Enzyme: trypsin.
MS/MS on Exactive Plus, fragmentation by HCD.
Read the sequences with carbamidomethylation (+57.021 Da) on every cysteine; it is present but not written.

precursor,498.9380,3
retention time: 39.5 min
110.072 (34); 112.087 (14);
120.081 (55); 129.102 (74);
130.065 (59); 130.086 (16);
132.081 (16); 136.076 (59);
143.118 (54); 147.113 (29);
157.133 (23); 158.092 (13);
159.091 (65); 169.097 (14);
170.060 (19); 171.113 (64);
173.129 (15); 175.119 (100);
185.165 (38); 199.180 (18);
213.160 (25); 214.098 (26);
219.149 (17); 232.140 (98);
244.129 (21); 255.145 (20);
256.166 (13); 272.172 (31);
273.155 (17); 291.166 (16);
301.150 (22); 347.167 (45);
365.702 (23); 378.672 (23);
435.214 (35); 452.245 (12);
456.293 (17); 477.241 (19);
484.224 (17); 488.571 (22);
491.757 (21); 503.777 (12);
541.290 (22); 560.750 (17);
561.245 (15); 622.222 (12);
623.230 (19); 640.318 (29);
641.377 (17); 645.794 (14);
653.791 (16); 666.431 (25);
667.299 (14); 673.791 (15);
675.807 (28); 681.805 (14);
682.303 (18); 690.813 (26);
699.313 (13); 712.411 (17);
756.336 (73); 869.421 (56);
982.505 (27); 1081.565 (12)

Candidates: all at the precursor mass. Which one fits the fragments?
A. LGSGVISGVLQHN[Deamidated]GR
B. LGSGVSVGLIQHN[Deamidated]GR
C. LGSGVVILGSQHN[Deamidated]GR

Best fit: C
Matched ions (b and y): 7 for A, 7 for B and 14 for C.

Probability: 99%
Annotation: [(110.07, "immonium H"), (112.09, "immonium R-NH3"), (143.12, "a2+"), (158.09, "y1-NH3+"), (171.11, "b2+"), (175.12, "y1+"), (232.14, "y2+"), (244.13, "int SGV"), (256.17, "int GVV"), (301.15, "int GSGV"), (347.17, "y3+"), (378.67, "y7++"), (435.21, "y8++"), (484.22, "y4+"), (491.76, "y9++"), (541.29, "y10++"), (699.31, "y6+"), (756.34, "y7+"), (869.42, "y8+"), (982.51, "y9+"), (1081.57, "y10+")]